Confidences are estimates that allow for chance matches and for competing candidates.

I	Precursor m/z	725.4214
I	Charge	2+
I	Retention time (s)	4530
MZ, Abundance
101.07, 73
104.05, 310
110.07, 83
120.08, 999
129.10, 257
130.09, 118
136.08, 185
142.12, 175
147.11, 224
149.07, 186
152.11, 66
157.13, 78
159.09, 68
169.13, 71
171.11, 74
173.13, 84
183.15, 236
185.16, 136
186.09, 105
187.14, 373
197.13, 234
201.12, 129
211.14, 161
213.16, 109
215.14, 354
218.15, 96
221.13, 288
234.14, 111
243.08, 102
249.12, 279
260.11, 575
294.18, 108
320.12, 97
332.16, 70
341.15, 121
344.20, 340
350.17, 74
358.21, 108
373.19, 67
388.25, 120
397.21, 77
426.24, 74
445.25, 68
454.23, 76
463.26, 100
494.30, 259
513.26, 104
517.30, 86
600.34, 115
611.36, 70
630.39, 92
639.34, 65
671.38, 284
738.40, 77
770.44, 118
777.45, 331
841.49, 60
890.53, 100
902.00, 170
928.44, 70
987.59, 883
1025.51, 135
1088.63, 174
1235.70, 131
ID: LTFTPIFLEAVAK (almost certain, 99%)
Modifications: none
Theoretical neutral mass: 1448.8279 Da
Precursor error: +0.2 ppm
Cleavages seen: 10 of 12
Residues whose order the peaks leave open: L1-T2, A10-V11
Peaks accounted for: 120.08 (immonium F), 129.10 (y1-H2O), 130.09 (y1-NH3), 147.11 (y1), 171.11 (int(AV)), 183.15 (int(PI-CO)), 187.14 (a2), 197.13 (b2-H2O), 201.12 (y2-NH3), 211.14 (int(PI)), 215.14 (b2), 218.15 (y2), 221.13 (int(TF-CO)), 249.12 (int(TF)), 332.16 (int(TFT-H2O)), 344.20 (b3-H2O), 350.17 (int(TFT)), 358.21 (int(PIF)), 388.25 (y4), 445.25 (b4-H2O), 463.26 (b4), 494.30 (y9²⁺), 517.30 (y5), 600.34 (int(PIFLE)), 630.39 (y6), 671.38 (int(PIFLEA)), 777.45 (y7), 890.53 (y8), 987.59 (y9), 1088.63 (y10), 1235.70 (y11)

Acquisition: The sample analysed here came from Maribacter sp. MAR_2009_72. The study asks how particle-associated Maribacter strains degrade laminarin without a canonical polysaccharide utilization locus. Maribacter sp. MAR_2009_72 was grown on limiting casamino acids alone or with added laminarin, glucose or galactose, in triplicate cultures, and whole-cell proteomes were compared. Conditions of this sample: strain: MAR_2009_72 (DSM 29384); material: cells; medium: HaHa_100V with 0.3 g/L casamino acids; treatment: galactose; dose: 2 g/L; time: harvest at OD600 0.25. Proteins were proteolysed with trypsin. The instrument in this experiment was Q Exactive HF; ions were fragmented by HCD.